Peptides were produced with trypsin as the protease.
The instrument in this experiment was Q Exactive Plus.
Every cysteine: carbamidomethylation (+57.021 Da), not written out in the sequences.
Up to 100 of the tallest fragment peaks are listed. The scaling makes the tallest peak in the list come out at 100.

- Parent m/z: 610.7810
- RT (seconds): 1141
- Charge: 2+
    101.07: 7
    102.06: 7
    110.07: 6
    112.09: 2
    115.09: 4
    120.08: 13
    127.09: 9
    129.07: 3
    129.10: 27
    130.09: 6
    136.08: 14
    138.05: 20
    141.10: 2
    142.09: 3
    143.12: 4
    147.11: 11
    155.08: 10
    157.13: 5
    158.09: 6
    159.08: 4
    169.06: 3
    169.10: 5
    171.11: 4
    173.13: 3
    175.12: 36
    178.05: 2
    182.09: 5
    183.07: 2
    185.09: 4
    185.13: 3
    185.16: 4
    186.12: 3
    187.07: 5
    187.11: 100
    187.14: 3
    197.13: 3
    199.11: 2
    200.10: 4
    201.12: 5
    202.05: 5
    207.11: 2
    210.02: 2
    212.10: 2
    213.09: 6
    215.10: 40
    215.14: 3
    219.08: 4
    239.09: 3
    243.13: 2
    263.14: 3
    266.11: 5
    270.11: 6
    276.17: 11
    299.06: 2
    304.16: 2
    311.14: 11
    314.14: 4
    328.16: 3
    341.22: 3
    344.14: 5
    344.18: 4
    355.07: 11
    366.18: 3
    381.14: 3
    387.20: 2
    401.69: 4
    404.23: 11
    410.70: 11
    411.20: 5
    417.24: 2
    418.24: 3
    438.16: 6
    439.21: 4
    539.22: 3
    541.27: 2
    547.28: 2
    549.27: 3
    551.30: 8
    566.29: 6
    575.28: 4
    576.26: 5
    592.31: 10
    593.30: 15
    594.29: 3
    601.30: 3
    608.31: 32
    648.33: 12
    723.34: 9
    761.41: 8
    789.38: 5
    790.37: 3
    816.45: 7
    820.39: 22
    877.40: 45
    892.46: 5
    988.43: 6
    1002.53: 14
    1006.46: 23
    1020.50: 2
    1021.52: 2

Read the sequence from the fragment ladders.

The precursor at m/z 610.7810 with charge 2+ has a neutral mass of 1219.547 Da.

Reading the y ions from the C-terminus, with water plus a proton (19.018) as the start:
y1 175.12: +156.10 = R
y2 276.17: +101.05 = T
y3 404.23: +128.06 = Q
y4 551.30: +147.07 = F
y5 608.31: +57.01 = G
y6 723.34: +115.03 = D
y7 820.39: +97.05 = P
y8 877.40: +57.01 = G
y9 1006.46: +129.06 = E
From the final y ion to the full peptide (MH+): 214.09 = possibly D + V

b ions, from the N-terminus, starting at a proton (1.007):
b2 215.10: +214.09 = possibly D + V
b3 344.14: +129.04 = E

That gives [214.09]EGPDGFQTR; these steps do not settle the rest.

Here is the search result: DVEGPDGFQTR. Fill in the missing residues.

DV accounts for the 214.09 gap (calc. 214.095).
Whole peptide: calculated 1219.547 Da, measured 1219.547.

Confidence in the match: 99%
Fragment annotation:
  101.07 immonium Q
  102.06 immonium E
  112.09 immonium R-NH3
  120.08 immonium F
  127.09 internal-GP-CO
  155.08 internal-GP
  158.09 y1-NH3
  175.12 y1
  185.09 internal-PD-CO
  187.11 a2
  213.09 internal-PD
  215.10 b2
  270.11 internal-GPD
  276.17 y2
  344.14 b3
  387.20 y3-NH3
  401.69 y7-H2O 2+
  404.23 y3
  410.70 y7 2+
  439.21 y8 2+
  551.30 y4
  608.31 y5
  723.34 y6
  820.39 y7
  877.40 y8
  988.43 y9-H2O
  1006.46 y9
Another precursor seems to contribute: QAQMITEVSGR [z=2] - b2 200.10, b3 328.16, y4 418.24, y5 547.28, y6 648.33, y7 761.41